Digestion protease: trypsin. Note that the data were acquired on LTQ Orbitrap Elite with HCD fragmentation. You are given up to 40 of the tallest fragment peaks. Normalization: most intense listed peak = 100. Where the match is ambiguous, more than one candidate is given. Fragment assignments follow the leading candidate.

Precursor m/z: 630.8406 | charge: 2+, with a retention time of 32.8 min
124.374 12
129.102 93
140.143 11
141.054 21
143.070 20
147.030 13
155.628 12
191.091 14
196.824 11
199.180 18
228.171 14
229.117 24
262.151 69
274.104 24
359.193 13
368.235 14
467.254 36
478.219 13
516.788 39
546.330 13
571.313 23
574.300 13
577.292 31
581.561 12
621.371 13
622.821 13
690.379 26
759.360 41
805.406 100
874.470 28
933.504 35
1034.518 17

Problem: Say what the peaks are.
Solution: int VK = 228.17; b2 = 229.12; y2 = 262.15; y8^2 = 467.25; y4 = 478.22; y9^2 = 516.79; b5 = 571.31; y10^2 = 574.30; y5 = 577.29; y6 = 690.38; y7 = 805.41; y8 = 933.50

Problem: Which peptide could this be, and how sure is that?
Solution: LDVKDIVTDSR, 0.99

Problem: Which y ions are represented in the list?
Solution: y2, y4, y5, y6, y7, y8, y9 and y10.

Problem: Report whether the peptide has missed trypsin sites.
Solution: missed=1; after K4.

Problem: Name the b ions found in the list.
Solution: b2 and b5.

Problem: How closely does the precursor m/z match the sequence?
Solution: Referenced to the computed m/z of 630.8433, the error is -4.3 ppm.